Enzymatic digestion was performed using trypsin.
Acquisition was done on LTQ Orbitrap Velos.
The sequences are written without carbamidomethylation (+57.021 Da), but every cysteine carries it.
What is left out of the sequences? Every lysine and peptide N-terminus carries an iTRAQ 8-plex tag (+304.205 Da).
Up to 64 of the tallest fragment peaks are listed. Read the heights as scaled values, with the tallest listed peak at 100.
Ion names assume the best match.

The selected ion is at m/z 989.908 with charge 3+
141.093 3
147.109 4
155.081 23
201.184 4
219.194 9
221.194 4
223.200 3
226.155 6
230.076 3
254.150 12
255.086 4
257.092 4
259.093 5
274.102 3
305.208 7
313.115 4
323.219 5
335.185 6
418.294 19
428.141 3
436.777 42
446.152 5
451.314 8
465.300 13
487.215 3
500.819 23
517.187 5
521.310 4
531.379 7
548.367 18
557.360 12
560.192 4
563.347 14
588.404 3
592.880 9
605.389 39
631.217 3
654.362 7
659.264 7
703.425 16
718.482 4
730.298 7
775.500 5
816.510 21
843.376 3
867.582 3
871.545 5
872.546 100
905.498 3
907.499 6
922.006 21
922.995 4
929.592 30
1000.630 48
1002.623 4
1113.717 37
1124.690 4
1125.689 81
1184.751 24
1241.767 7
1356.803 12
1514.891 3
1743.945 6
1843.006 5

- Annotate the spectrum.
  451.31	y1
548.37	y2
605.39	y3
718.48	y4
775.50	y5
872.55	y6
436.78	y6^2
1125.69	y9
563.35	y9^2
418.29	b1
531.38	b2
588.40	b3
703.43	b4
816.51	b5
929.59	b6
1000.63	b7
1113.72	b8
1184.75	b9
1241.77	b10
1356.80	b11
1743.95	b15
1843.01	b16
155.08	internal PG
230.08	internal DN
254.15	internal VPG
274.10	internal DSA
521.31	internal PGVPGI

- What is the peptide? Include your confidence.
  LLGDILALAGDSADNVPGVPGIGPK
How sure: 0.99